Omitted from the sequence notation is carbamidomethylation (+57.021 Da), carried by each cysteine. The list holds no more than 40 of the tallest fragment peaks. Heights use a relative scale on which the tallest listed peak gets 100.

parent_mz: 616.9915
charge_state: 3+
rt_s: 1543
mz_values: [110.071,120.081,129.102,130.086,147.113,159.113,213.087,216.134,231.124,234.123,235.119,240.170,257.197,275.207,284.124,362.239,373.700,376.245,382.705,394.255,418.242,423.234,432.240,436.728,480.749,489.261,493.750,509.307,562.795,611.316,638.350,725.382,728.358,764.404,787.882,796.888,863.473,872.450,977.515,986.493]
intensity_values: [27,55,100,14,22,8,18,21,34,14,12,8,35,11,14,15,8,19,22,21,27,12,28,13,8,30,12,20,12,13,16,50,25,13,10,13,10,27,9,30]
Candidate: KKHPDASVNFSEFSKK 0.99
PTMs: none
Chemical formula: C83H129N23O25
Calculated mass: 1847.9530 Da
Precursor mass error: -0.2 ppm
Matched intensity: 90%
Backbone bonds with an ion: 11 of 15
Stretches of unproven order: P4-S7
Annotated peaks:
147.113: y1 +K
275.207: y2 +K
362.239: y3 +S
509.307: y4 +F
638.350: y5 +E
725.382: y6 +S
872.450: y7 +F
436.728: y7²⁺
986.493: y8 +N
493.750: y8²⁺
728.358: y13²⁺
796.888: y14²⁺ +H
257.197: b2 +KK
129.102: b2²⁺
394.255: b3 +H
764.404: b7
382.705: b7²⁺
863.473: b8 +V
432.240: b8²⁺
977.515: b9 +N
489.261: b9²⁺
562.795: b10²⁺ +F
787.882: b14²⁺
130.086: y1-NH3
240.170: b2-NH3
376.245: b3-H2O
373.700: b7-H2O²⁺
423.234: b8-H2O²⁺
480.749: b9-NH3²⁺
611.316: p-NH3³⁺
213.087: internal PD
216.134: internal SK
235.119: internal HP
284.124: internal PDA
110.071: imm H
120.081: imm F

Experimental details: Organism: Homo sapiens. Cell proteome digests analysed on a Q Exactive Plus, either as one unfractionated run or after strong cation exchange (SCX) peptide fractionation. Digestion enzyme: trypsin. The technique used to fragment the peptides was HCD.